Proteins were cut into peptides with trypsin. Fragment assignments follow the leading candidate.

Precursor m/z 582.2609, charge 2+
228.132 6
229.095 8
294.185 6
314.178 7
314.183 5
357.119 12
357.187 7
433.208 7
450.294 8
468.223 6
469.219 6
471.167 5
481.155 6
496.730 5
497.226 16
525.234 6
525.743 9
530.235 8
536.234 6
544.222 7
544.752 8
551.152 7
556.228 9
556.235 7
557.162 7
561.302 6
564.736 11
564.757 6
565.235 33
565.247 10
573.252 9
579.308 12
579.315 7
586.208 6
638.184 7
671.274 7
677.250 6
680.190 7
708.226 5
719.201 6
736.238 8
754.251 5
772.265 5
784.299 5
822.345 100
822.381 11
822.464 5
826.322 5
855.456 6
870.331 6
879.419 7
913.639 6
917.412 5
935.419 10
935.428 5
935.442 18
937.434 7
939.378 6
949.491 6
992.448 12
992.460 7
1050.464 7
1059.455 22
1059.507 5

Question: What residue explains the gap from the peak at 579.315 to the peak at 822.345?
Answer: The interval measures 243.030 and matches tyrosine (Y) with phosphorylation, residue mass 243.030.

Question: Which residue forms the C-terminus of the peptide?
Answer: It is lysine (K).

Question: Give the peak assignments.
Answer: y2 at 294.185 | y5 at 579.315 | y6 at 822.345 | y7 at 935.428 | y7^2 at 468.223 | y8 at 992.448 | y8^2 at 496.730 | y9^2 at 525.234 | b3 at 229.095 | b8 at 870.331 | y5-H2O at 561.302 | y7-H2O at 917.412 | b7-NH3 at 754.251 | p-H2O^2 at 573.252 | EGVF internal at 433.208 | GGIY(+79.97) internal at 471.167

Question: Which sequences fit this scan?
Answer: NGGIY(+79.97)EGVFK (confidence 0.99)

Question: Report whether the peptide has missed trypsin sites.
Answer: No, none.

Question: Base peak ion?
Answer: The peak at m/z 822.345 comes from y6, that is, the last 6 residues (YEGVFK), charge 1+.